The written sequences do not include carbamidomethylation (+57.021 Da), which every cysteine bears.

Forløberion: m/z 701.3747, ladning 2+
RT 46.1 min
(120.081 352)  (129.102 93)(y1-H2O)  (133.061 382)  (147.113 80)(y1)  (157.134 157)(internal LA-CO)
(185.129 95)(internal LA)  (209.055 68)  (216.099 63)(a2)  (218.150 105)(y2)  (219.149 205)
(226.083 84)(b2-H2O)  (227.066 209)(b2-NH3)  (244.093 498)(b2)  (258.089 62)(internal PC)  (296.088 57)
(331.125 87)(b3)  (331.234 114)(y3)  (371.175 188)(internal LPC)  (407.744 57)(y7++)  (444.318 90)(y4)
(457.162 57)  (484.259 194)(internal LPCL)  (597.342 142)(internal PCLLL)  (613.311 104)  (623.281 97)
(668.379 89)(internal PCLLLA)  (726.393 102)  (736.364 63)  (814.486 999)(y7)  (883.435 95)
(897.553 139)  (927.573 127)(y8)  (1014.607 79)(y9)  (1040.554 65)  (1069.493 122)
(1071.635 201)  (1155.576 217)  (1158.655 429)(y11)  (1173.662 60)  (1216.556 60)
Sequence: DQSGSLPCLLLAK, high
PTMs: only the fixed ones | Elemental formula: C60H104N16O20S | Error: +1.1 ppm | Bond coverage: 9 of 12

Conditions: Sample conditions: run type: standard. The fragmentation method was HCD. Sample: chemically synthesised peptides.